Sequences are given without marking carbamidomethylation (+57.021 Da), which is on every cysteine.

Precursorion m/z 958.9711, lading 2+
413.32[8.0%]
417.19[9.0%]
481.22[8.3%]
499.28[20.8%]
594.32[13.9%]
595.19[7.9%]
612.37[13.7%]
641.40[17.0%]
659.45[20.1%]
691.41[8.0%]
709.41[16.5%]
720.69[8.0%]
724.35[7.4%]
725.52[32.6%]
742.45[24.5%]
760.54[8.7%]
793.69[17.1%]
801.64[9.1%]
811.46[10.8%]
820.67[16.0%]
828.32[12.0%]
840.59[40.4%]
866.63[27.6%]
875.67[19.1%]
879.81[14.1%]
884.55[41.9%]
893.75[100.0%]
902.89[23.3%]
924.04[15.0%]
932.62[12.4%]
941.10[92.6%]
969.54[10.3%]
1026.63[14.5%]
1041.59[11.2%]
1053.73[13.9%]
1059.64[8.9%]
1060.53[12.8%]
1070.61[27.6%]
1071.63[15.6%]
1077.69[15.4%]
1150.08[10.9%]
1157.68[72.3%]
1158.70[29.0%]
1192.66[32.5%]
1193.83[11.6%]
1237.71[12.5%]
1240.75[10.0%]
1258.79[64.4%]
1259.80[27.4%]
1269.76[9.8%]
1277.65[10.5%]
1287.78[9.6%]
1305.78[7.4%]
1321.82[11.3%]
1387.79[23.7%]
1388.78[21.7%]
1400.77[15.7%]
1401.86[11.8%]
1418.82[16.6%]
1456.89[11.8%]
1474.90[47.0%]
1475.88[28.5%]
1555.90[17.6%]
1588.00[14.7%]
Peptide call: ISELSETSTEDIIHTEL
Certainty: 0.99
Modifications: none
Chemical formula: C81H133N19O34
Calculated monoisotopic mass: 1915.9262 Da
Measured neutral mass: 1915.928 Da
Residues whose order the peaks leave open: I1-E3, T15-L17
Peak identities: 499.28 is y4 | 612.37 is y5 | 641.40 is b6-H2O | 659.45 is b6 | 725.52 is y6 | 742.45 is b7-H2O | 760.54 is b7 | 840.59 is y7 | 893.75 is b16(2+) or y16-H2O(2+) | 969.54 is y8 | 1059.64 is b10-H2O | 1070.61 is y9 | 1071.63 is y9 M+1 | 1077.69 is b10 | 1157.68 is y10 | 1158.70 is y10 M+1 | 1192.66 is b11 | 1193.83 is b11 M+1 | 1240.75 is y11-H2O | 1258.79 is y11 | 1259.80 is y11 M+1 | 1287.78 is b12-H2O | 1305.78 is b12 | 1387.79 is y12 | 1388.78 is y12 M+1 | 1400.77 is b13-H2O | 1401.86 is b13-H2O M+1 | 1418.82 is b13 | 1474.90 is y13 | 1475.88 is y13 M+1 | 1555.90 is b14 | 1588.00 is y14

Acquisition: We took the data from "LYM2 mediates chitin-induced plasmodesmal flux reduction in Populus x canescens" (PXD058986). The biological material was derived from Populus tremula x Populus alba. The study asks whether poplar LYM2 paralogs and PcLYM2-2 splice variants are made as proteins and bind chitin. Leaf protein extracts of soil-grown grey poplar were enriched on chitin magnetic beads, and the pull-downs were separated by SDS-PAGE, digested in-gel and analysed by LC-MS/MS; there is no control group. Proteins were cut into peptides with trypsin. The instrument was LTQ Orbitrap Velos. The fragment scans are low resolution (about ±0.5 m/z).